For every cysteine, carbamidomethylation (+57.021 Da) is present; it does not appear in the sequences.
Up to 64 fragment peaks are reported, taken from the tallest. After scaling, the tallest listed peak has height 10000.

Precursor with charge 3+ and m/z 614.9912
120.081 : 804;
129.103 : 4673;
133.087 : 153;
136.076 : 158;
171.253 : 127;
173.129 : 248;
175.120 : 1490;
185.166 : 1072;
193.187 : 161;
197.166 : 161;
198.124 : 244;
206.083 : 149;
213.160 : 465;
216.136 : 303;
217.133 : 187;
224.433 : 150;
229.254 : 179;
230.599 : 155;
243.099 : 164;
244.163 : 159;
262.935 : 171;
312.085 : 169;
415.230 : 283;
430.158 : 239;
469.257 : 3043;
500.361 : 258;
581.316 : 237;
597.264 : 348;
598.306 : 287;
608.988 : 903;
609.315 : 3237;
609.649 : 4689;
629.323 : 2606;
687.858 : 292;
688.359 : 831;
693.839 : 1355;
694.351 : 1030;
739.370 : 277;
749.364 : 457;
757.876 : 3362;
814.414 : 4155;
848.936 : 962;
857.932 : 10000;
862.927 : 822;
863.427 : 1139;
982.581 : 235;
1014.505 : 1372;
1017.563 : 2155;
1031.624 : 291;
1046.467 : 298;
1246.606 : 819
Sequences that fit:
* KSLQESRPFSVDFFR [99%]
Calculated monoisotopic mass: 1841.9424 Da; Error: +5.1 ppm; Explained intensity: 69%; Protein match: U3 small nucleolar RNA-associated protein 6 homolog (UTP6, Q9NYH9); Location: 498-512; Measured neutral mass: 1841.952 Da; Stretches of unproven order: S6-R7, P8-D12
Labelled peaks:
175.120: y1
469.257: y3
1014.505: y8
629.323: y10++
693.839: y11++
757.876: y12++
814.414: y13++
857.932: y14++
216.136: b2
415.230: b7++
687.858: b12++
749.364: y12-NH3++
848.936: y14-H2O++
198.124: b2-H2O
608.988: parent-H2O+++
609.315: parent-NH3+++
120.081: F immonium
609.649: parent-NH3+++ iso1

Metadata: The sample was obtained from Homo sapiens. Fragmentation = HCD.